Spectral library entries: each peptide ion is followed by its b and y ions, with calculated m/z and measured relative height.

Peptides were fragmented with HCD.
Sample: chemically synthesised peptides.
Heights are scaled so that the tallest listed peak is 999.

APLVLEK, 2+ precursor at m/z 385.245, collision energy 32
147.11 400 y1
169.10 301 b2
276.16 425 y2
282.18 58 b3
349.73 999 y6^2
381.25 37 b4
389.24 637 y3
488.31 813 y4
601.39 812 y5
698.44 254 y6

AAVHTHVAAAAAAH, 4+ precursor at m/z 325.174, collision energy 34
143.08 121 b2
156.08 999 y1
185.10 14 y4^2
227.11 276 y2
242.15 12 b3
298.15 209 y3
309.16 172 b6^2
358.70 248 b7^2
369.19 118 y4
379.21 52 b4
394.21 210 b8^2
429.73 39 b9^2
440.23 31 y5
480.26 98 b5
511.26 14 y6
617.32 385 b6
716.38 31 b7
787.42 24 b8

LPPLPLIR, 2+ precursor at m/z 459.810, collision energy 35
175.12 58 y1
211.14 193 b2
249.67 16 y4^2
288.20 8 y2
306.22 6 y5^2
308.20 47 b3
354.74 86 y6^2
403.27 600 y7^2
421.28 13 b4
498.34 250 y4
611.42 46 y5
631.42 6 b6
708.48 999 y6
805.53 52 y7

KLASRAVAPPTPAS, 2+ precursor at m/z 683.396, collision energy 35
106.05 30 y1
177.09 63 y2
242.19 42 b2
274.14 999 y3
313.22 12 b3
375.19 27 y4
399.25 37 b8^2
447.78 326 b9^2
472.24 37 y5
496.31 129 b10^2
546.83 130 b11^2
556.36 51 b5
569.29 430 y6
595.36 31 b12^2
627.39 31 b6
630.87 36 b13^2
640.33 33 y7
726.46 112 b7
797.50 517 b8
894.55 71 b9
991.60 12 b10
1053.57 22 y11
1092.65 289 b11
1124.61 64 y12

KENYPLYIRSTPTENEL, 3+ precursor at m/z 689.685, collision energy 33
132.10 999 y1
258.14 305 b2
316.66 75 b5^2
372.19 142 b3
535.25 545 b4
589.32 168 b9^2
632.30 114 b5
632.84 112 b10^2
683.36 796 b11^2
745.39 279 b6
782.41 674 b13^2
846.93 854 b14^2
903.95 712 b15^2
908.45 104 b7
968.48 151 b16^2
1159.60 116 y10

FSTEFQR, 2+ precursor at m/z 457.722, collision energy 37
175.12 659 y1
235.11 134 b2
303.18 212 y2
450.25 964 y3
465.20 28 b4
579.29 547 y4
680.34 927 y5
767.37 999 y6

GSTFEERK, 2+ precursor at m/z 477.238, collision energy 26
145.06 120 b2
147.11 120 y1
246.11 61 b3
303.21 204 y2
354.69 347 y5^2
404.19 12 b7^2
405.21 999 y6^2
432.26 328 y3
448.73 351 y7^2
561.30 838 y4
651.26 20 b6
708.37 944 y5
807.36 87 b7
809.42 379 y6

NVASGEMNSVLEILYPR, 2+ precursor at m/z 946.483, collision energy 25
214.12 555 b2
272.17 999 y2
285.16 463 b3
372.19 140 b4
435.24 951 y3
548.32 465 y4
661.40 181 y5
689.29 131 b7
790.45 405 y6
839.93 181 y15^2
889.46 192 y16^2
903.53 602 y7
1002.60 191 y8
1089.63 192 y9
1203.67 538 y10
1231.56 157 b12
1334.71 417 y11
1344.65 165 b13
1457.73 135 b14
1520.78 313 y13
1607.81 604 y14
1620.79 193 b15
1678.85 237 y15

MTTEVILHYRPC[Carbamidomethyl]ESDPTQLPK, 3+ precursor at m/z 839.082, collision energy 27
147.11 145 y1
233.10 238 b2
244.17 999 y2
334.14 45 b3
357.25 121 y3
463.19 219 b4
562.25 182 b5
622.83 67 b10^2
636.30 37 y11^2
675.34 97 b6
683.41 593 y6
714.35 114 y12^2
751.37 37 b12^2
788.42 52 b7
795.88 284 y13^2
815.89 37 b13^2
864.41 706 y14^2
916.92 330 b15^2
920.95 578 y15^2
925.48 74 b8
965.45 47 b16^2
977.50 699 y16^2
1014.51 41 y9
1027.03 331 y17^2
1080.00 196 b18^2
1088.54 55 b9
1091.55 231 y18^2
1136.54 200 b19^2
1142.08 321 y19^2
1192.60 135 y20^2
1271.59 102 y11